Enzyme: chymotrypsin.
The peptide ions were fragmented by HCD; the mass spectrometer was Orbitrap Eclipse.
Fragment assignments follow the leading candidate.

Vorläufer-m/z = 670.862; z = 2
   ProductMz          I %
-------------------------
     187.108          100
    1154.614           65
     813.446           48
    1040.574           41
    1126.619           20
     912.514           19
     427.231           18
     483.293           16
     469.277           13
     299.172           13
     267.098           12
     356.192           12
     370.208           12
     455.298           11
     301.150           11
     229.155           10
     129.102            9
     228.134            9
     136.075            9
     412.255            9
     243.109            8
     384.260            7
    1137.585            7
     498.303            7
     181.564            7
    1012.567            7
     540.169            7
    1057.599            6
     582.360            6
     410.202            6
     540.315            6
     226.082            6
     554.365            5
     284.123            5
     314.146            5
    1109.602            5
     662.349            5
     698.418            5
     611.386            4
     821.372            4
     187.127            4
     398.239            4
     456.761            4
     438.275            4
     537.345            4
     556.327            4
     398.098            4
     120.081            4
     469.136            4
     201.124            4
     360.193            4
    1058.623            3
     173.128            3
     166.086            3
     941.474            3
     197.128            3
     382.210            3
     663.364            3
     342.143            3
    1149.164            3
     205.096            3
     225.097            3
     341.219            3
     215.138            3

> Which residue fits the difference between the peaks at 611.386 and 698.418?
Difference 87.032, in line with serine (S) (residue mass 87.032).

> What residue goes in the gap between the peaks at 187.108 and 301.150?
The match is asparagine (N): gap 114.042, residue mass 114.043.

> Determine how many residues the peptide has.
12 residues in total.

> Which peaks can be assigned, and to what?
187.108: y2 | 1154.614: b10 | 813.446: b7 | 1040.574: b9 | 1126.619: a10 | 912.514: b8 | 301.150: y3 | 228.134: VQ internal | 243.109: QN internal | 1137.585: b10-17 | 498.303: b4 | 284.123: y3-17 | 662.349: prec-17^2+ | 698.418: b6 | 611.386: b5 | 456.761: b8^2+ | 201.124: LS internal | 173.128: LS-28 internal

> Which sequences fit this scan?
LRVELSDVQNPA
Match confidence: almost certain